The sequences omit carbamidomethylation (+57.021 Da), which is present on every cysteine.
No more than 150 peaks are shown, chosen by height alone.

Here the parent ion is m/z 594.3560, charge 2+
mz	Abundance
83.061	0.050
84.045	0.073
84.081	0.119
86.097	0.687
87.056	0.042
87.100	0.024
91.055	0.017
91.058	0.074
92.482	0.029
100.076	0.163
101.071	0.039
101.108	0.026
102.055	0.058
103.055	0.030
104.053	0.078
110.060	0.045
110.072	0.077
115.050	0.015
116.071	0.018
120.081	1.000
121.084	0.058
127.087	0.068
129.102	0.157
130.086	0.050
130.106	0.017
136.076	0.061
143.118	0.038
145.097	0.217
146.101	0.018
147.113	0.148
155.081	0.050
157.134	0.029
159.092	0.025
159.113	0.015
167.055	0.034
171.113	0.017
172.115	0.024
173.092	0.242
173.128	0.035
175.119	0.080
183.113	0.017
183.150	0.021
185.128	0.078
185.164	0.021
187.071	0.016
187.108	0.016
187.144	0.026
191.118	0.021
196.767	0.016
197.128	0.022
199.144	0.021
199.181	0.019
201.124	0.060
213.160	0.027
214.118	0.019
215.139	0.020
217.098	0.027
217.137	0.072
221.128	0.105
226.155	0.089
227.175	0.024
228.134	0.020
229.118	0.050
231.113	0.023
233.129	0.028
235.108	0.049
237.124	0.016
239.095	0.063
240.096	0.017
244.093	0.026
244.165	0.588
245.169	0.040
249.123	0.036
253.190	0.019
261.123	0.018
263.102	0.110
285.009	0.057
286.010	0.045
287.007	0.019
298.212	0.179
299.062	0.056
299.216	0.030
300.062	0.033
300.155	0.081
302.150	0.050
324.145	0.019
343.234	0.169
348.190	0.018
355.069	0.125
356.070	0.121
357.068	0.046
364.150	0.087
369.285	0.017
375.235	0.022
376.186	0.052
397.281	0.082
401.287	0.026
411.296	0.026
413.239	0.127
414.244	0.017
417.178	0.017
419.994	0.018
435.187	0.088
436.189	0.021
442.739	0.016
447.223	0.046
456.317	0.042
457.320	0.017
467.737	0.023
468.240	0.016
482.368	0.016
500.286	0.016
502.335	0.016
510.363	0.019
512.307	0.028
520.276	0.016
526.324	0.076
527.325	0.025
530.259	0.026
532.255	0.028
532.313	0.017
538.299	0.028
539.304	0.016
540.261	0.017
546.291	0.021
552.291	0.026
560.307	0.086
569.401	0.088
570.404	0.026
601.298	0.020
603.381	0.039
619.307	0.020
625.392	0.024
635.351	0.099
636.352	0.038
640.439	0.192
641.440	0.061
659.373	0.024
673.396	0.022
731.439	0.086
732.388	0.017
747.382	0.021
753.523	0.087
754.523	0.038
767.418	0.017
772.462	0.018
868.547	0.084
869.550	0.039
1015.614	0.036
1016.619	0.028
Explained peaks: 84.08 imm(K-NH3), 86.10 imm(L/I), 87.10 imm(L/I) M+1, 101.11 imm(K), 120.08 imm(F), 121.08 imm(F) M+1, 129.10 y1-H2O, 130.09 y1-NH3, 130.11 y1-H2O M+1, 145.10 a2, 146.10 a2 M+1, 147.11 y1, 155.08 b2-H2O, 157.13 int IA-CO, 173.09 b2, 185.13 int IA, 185.16 int IV-CO, 197.13 int VP, 199.18 int LI-CO, 201.12 int DI-CO, 213.16 int IV, 221.13 int TF-CO, 226.16 y2-H2O, 227.18 int LI, 229.12 int DI, 231.11 int TF-H2O, 235.11 int FD-CO, 244.17 y2, 245.17 y2 M+1, 249.12 int TF, 263.10 int FD, 298.21 int IAL, 299.22 int IAL M+1, 300.16 int DIA, 302.15 b3-H2O, 343.23 y3, 364.15 int TFD, 376.19 int FDI, 397.28 int ALIV, 411.30 int IALI, 413.24 int DIAL, 414.24 int DIAL M+1, 417.18 b4-H2O, 435.19 b4, 436.19 b4 M+1, 447.22 int FDIA, 456.32 y4, 457.32 y4 M+1, 530.26 b5-H2O, 569.40 y5, 570.40 y5 M+1, 601.30 b6-H2O, 619.31 b6, 640.44 y6, 641.44 y6 M+1, 732.39 b7, 753.52 y7, 754.52 y7 M+1, 868.55 y8, 869.55 y8 M+1, 1015.61 y9, 1016.62 y9 M+1
Best hit: ATFDIALIVPK, probability 99%
Modifications: none | Molecular formula: C57H94N12O15 | Monoisotopic mass: 1186.6962 Da | Error: +1.1 ppm | Bond coverage: 9 of 10 | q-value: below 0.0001

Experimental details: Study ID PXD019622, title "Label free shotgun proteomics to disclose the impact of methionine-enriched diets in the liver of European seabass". Sample species: Dicentrarchus labrax. Sample conditions: material: liver; time: 85 days of feeding. Protein cleavage by trypsin. Acquired on Q Exactive.